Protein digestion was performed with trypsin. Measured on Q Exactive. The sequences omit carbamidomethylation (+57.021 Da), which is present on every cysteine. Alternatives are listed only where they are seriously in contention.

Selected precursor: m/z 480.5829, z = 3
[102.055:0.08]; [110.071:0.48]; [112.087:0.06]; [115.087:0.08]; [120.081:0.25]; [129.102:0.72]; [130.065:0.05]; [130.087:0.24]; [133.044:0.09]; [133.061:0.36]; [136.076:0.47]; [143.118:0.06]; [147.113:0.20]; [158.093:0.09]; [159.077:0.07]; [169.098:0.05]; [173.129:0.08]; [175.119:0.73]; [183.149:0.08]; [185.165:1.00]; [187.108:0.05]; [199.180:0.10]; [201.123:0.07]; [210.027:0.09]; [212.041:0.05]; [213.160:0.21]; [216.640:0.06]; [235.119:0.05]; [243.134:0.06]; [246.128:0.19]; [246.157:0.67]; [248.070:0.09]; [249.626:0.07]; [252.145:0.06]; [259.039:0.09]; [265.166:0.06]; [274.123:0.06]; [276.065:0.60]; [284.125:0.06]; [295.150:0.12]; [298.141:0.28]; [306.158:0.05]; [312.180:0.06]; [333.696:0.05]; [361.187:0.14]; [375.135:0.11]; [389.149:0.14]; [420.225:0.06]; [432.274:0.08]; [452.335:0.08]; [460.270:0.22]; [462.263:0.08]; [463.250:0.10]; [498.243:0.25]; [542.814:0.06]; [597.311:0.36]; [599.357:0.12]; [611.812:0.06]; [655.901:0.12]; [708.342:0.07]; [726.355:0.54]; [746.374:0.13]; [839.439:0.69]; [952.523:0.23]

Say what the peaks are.
185.165: a2; 175.119: y1; 839.439: y7; 246.157: y2; 276.065: int(DC); 726.355: y6; 110.071: H immonium; 597.311: y5; 498.243: y4; 952.523: y8; 213.160: b2; 246.128: int(CI-CO); 389.149: int(DCI); 361.187: y3; 375.135: int(VDC); 158.093: y1-NH3; 133.044: C(cam) immonium; 248.070: int(DC-CO); 102.055: E immonium; 708.342: y6-H2O; 249.626: y4^2; 243.134: int(IE); 274.123: int(CI); 420.225: y7^2; 112.087: R-NH3 immonium

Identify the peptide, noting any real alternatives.
1) LVDCIIEVHDAR [99%]

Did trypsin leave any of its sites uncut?
No missed cleavages.

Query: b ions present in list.
b2.

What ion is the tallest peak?
m/z 185.165, ion a2, the first 2 residues (LV), charge 1+, minus CO.

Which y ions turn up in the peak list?
y1, y2, y3, y4, y5, y6, y7 and y8.